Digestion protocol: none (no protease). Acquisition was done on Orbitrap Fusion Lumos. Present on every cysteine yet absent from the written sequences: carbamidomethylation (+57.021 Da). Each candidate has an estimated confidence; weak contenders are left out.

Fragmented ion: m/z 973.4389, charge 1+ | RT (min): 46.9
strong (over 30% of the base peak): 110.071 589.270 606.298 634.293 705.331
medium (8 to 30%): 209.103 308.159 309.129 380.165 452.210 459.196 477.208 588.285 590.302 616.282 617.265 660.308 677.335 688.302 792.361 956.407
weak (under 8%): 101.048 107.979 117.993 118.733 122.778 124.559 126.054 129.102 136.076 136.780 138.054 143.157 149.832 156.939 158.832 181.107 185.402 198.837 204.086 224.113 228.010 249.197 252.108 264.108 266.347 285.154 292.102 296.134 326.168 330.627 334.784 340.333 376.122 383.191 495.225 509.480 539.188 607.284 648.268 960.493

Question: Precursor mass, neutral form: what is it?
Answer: Using (m/z − 1.00728) × 1, the mass is 972.432 Da.

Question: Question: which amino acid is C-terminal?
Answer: It is tyrosine (Y).

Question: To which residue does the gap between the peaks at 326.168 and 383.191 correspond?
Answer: The step is 57.023; glycine (G) has residue mass 57.021 and matches it.

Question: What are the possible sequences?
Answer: [-17.0265]-QTIGNHASY (99%)

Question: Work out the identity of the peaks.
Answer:
b6 634.29
a6 606.30
imm(H) 110.07
b7 705.33
int HA 209.10
b6-NH3 617.27
a7 677.34
b8 792.36
p-NH3 956.41
y4 477.21
b7-NH3 688.30
y4-H2O 459.20
int GNHA 380.17
int GNH 309.13
b6-H2O 616.28
int HA-CO 181.11
int NH 252.11
y6 648.27
b4 383.19
int IGN 285.15
b3 326.17
int HAS 296.13
int NH-CO 224.11
imm(Y) 136.08

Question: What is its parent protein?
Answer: 26S proteasome non-ATPase regulatory subunit 13 (PSMD13, Q9UNM6, Homo sapiens), residues 164 to 172.

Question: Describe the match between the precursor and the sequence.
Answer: The m/z calculates to 973.4374, so the error is +1.6 ppm.